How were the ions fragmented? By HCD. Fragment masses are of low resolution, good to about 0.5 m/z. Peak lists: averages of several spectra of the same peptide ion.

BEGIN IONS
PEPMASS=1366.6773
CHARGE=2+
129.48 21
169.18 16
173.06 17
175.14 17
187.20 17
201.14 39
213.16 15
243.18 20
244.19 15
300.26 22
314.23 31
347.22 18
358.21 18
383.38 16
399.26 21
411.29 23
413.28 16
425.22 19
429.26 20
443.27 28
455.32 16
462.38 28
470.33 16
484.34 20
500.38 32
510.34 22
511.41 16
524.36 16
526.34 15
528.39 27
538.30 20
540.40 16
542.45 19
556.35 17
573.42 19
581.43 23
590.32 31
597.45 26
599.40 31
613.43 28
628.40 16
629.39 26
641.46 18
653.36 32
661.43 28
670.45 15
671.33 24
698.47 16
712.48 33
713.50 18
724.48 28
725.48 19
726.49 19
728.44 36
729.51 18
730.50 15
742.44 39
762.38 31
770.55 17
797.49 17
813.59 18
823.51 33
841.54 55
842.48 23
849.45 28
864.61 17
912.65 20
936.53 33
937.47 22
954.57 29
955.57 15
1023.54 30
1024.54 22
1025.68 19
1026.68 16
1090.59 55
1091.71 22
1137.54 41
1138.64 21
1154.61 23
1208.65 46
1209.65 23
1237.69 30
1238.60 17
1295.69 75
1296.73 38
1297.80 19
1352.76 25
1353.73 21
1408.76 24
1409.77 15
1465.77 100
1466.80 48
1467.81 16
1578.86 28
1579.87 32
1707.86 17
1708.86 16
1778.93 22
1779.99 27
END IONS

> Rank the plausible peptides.
ELAELDAVLAELGLSANSSSTAQDAEK
Estimated probability: 0.99

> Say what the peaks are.
347.22: y3; 462.38: y4; 590.32: y5; 661.43: y6; 762.38: y7; 849.45: y8; 936.53: y9; 1023.54: y10; 1137.54: y11; 1208.65: y12; 1295.69: y13; 1408.76: y14; 1465.77: y15; 1578.86: y16; 1707.86: y17; 1778.93: y18; 243.18: b2; 314.23: b3; 443.27: b4; 556.35: b5; 671.33: b6; 742.44: b7; 841.54: b8; 954.57: b9; 1154.61: b11; 425.22: b4-H2O; 538.30: b5-H2O; 653.36: b6-H2O; 823.51: b8-H2O; 1779.99: b18-NH3; 528.39: a5; 813.59: a8; 724.48: b7-H2O or y15-H2O^2+; 842.48: b8 isotope; 937.47: y9 isotope; 955.57: b9 isotope; 1024.54: y10 isotope; 1138.64: y11 isotope; 1209.65: y12 isotope; 1296.73: y13 isotope; 1409.77: y14 isotope; 1466.80: y15 isotope; 1579.87: y16 isotope; 1708.86: y17 isotope

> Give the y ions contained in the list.
y3, y4, y5, y6, y7, y8, y9, y10, y11, y12, y13, y14, y15, y16, y17 and y18.